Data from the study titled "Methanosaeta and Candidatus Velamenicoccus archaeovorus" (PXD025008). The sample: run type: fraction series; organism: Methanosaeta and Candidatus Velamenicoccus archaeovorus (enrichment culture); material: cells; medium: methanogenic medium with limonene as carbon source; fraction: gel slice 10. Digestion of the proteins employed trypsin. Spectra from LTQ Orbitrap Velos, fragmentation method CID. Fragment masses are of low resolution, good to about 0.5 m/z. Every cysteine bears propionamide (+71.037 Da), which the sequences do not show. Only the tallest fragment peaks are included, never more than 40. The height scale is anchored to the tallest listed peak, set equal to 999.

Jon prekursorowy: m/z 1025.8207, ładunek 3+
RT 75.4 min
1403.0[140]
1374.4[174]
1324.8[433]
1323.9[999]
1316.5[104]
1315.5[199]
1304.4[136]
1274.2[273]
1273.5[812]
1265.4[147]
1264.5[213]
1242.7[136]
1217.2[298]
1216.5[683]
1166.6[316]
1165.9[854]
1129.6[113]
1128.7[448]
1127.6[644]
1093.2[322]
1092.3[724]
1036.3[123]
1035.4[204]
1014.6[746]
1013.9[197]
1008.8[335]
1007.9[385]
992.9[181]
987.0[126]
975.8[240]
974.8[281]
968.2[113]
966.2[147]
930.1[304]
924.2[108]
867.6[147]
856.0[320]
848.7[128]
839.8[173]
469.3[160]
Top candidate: VGDGTTNTFNPLYQSTHDPYGLLDFFR - 99%
Modified residues: none; Molecular formula: C140H199N35O44; Explained intensity: 65%; Bond coverage: 15 of 26; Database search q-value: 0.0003; Neutral mass: 3074.440 Da; Order not fixed by the main ion series: G2-D3, P11-L12, Q14-H17, P19-Y20, G21-D24, F25-R27
Fragment ions: {"y3": 469.3, "y7": 867.6, "y9": 1127.6, "y10": 1242.7, "y14^2": 848.7, "y15^2": 930.1, "y17^2": 1035.4, "y18^2": 1092.3, "y19^2": 1165.9, "y20^2": 1216.5, "y21^2": 1273.5, "y22^2": 1323.9, "y23^2": 1374.4, "y24^2": 1403.0, "y26^3": 992.9, "b18^2": 974.8, "b24^2": 1304.4, "b18-18^2": 966.2, "b19-18^2": 1014.6, "y16^2 or y26-18^3": 987.0, "y9 isotope": 1128.7}